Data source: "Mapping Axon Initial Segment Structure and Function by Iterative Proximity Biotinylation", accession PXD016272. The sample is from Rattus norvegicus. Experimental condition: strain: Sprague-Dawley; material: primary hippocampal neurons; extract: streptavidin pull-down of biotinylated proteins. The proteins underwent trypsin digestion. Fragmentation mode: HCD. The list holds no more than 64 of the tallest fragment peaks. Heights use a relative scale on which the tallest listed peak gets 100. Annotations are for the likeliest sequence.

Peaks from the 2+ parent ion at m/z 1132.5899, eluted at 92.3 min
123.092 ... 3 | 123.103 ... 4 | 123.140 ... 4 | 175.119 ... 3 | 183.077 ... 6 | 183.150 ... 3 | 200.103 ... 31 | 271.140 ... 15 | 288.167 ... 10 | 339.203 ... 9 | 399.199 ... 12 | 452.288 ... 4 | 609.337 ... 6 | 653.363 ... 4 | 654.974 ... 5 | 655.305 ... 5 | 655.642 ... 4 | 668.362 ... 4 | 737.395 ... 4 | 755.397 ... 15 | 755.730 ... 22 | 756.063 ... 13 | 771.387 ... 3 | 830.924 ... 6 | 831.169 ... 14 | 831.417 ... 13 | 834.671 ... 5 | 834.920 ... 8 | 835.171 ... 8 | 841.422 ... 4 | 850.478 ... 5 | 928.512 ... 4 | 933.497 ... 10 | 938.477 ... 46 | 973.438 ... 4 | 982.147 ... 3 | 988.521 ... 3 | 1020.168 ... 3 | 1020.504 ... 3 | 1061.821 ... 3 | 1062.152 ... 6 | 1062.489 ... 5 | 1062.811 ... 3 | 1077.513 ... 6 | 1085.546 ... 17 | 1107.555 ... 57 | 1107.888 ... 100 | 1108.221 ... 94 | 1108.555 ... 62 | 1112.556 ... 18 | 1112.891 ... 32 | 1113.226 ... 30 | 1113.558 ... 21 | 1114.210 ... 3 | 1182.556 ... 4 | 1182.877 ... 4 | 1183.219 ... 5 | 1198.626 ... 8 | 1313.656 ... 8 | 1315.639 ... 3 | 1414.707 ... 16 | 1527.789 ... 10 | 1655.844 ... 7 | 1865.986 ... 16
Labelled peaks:
175.12,y1
183.08,b2-17
200.10,b2
271.14,b3
339.20,internal-QPI
399.20,b4
452.29,internal-PIQL
609.34,b6
653.36,y5
668.36,internal-PIQLTD
737.40,b7
755.40,y13-18^2+
841.42,y7
850.48,b8
933.50,y16^2+
938.48,y8
988.52,y17-18^2+
1085.55,y9
1198.63,y10
1313.66,y11
1414.71,y12
1527.79,y13
1655.84,y14
1865.99,y16
Top candidate: AQAQPIQLTDLFPGMTYTLR
Match confidence: very strong, 99%
Not ruled out: none
Molecular formula: C102H162N26O30S | Error: -0.8 ppm | Bonds covered: 13 of 19 | Observed mass: 2263.165 Da